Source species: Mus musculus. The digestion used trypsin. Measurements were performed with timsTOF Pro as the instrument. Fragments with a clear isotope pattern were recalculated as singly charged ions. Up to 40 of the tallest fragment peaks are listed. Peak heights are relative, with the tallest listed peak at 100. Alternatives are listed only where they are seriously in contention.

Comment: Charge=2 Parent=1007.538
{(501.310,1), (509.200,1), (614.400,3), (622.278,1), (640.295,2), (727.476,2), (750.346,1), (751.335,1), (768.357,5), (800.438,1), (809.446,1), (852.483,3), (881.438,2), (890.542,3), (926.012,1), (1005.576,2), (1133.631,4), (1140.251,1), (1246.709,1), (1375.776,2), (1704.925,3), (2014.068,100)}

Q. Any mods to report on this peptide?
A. No, there is none to report.

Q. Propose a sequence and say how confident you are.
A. YFSEIQIQDYILTRPK
Conf.: confident, 99%

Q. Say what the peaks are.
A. 501.310 y4 | 509.200 b4-H2O | 614.400 y5 | 622.278 b5-H2O | 640.295 b5 | 727.476 y6 | 750.346 b6-H2O | 751.335 b6-NH3 | 768.357 b6 | 800.438 y13-NH3(2+) | 852.483 y14(2+) | 881.438 b7 | 890.542 y7 | 926.012 y15(2+) | 1005.576 y8 | 1133.631 y9 | 1246.709 y10 | 2014.068 prec